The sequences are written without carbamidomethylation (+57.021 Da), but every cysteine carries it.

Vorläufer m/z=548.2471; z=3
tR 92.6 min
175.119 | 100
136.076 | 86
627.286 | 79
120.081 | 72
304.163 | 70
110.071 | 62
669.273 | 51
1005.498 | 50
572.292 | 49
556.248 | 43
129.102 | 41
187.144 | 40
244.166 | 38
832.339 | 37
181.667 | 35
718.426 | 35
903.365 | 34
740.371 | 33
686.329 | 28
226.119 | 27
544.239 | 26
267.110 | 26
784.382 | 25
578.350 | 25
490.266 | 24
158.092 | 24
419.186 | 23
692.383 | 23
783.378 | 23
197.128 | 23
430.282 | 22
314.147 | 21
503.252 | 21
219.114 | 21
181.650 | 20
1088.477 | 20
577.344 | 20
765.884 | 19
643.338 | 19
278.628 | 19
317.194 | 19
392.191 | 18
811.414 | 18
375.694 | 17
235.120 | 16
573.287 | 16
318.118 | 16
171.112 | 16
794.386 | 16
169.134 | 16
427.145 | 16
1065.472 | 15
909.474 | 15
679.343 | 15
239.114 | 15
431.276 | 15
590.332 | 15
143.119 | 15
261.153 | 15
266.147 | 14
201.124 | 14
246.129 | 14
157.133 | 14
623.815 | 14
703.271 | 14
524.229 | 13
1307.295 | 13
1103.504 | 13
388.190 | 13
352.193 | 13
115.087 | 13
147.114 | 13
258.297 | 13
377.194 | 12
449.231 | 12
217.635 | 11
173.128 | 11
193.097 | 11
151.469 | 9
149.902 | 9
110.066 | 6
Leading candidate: HECLEYALAHDER (prob. 99%)
Mods: only the fixed ones | Calculated mass: 1641.7206 Da | Precursor mass error: -0.7 ppm | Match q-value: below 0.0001 | From protein: Transcriptional regulator WhiB2 (whiB2, O53353) | Organism: Mycobacterium tuberculosis | Observed mass: 1641.719 Da | Stretches of unproven order: H1-E2
Fragment assignments:
| m/z | ion |
|---|---|
| 110.07 | immonium H |
| 136.08 | immonium Y |
| 158.09 | y1-NH3 |
| 175.12 | y1 |
| 239.11 | a2 |
| 267.11 | b2 |
| 278.63 | y4^2+ |
| 304.16 | y2 |
| 314.15 | y5^2+ |
| 419.19 | y3 |
| 427.15 | b3 |
| 544.24 | b9^2+ |
| 556.25 | y4 |
| 627.29 | y5 |
| 669.27 | b5 |
| 740.37 | y6 |
| 794.39 | y7-NH3 |
| 811.41 | y7 |
| 832.34 | b6 |
| 903.37 | b7 |
| 1103.50 | y9 |

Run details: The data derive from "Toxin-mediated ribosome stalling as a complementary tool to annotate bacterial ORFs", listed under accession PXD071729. This sample is of Mycobacterium tuberculosis H37Rv origin. Proteolytic enzyme: trypsin. Note that the instrument was Orbitrap Eclipse.